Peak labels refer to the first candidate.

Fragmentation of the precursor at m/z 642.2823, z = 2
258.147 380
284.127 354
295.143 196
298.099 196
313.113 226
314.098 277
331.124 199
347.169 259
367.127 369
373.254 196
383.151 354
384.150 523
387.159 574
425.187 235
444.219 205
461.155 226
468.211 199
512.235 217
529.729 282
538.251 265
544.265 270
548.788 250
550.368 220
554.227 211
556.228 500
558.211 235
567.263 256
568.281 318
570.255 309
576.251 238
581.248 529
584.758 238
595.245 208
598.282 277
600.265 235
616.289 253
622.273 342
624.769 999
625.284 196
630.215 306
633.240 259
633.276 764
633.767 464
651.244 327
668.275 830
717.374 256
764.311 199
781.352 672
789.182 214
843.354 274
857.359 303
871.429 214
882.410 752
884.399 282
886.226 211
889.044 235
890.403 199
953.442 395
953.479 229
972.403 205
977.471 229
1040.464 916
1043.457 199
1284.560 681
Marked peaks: 425.187 [y3+], 554.227 [y4+], 668.275 [y5+], 781.352 [y6+], 882.410 [y7+], 953.442 [y8+], 1040.464 [y9+], 331.124 [b3+], 616.289 [b6+], 651.244 [y5-NH3+], 468.211 [y8-H2O++], 512.235 [y9-NH3++], 576.251 [y10-H2O++], 313.113 [b3-H2O+], 314.098 [b3-NH3+], 384.150 [b4-H2O+], 598.282 [b6-H2O+], 972.403 [b9-H2O+], 633.276 [precursor-H2O++], 633.767 [precursor-NH3++]
Peptide call: NESATINEMM(ox)K (prob. 55%) or NESATINEM(ox)MK (prob. 40%)
Same sequence; the site is what is uncertain.
Measured neutral mass: 1282.550 Da

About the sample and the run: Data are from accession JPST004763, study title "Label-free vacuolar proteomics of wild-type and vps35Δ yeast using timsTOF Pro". Species: Saccharomyces cerevisiae. Recorded for this sample: strain: BY4741; material: isolated vacuoles; genotype: vps35 deletion; time: stationary phase. Protein digestion was performed with trypsin. Instrument: timsTOF Pro.